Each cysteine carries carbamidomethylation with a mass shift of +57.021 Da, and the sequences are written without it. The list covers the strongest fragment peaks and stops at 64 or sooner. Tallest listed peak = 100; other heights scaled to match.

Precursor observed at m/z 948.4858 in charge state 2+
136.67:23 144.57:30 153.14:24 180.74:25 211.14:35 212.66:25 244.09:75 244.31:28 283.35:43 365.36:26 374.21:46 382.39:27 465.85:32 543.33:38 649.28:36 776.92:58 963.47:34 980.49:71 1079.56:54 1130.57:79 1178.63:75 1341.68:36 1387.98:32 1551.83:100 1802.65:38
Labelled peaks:
y5 543.33
y9 980.49
y10 +V 1079.56
y11 +V 1178.63
y14 +PLY 1551.83
b2 +NE 244.09
y9-17 963.47
internal PL 211.14
internal PLY 374.21
Rank 1: NETPLYVVNHGETGPIR (confidence 0.90)
Modifications: none
Calculated monoisotopic mass: 1894.9537 Da
Precursor error: +1.8 ppm
Bonds covered: 6 of 16
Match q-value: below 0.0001
Protein match: SEC24 homolog D, COPII coat complex component (sec24d, A0A8C4I6M0)
Order not shown by the fragments: N1-E2, P4-Y6, N9-E12, T13-R17

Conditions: Sample source (organism): Dicentrarchus labrax. Enzymatic digestion was performed using trypsin. Which instrument? Q Exactive.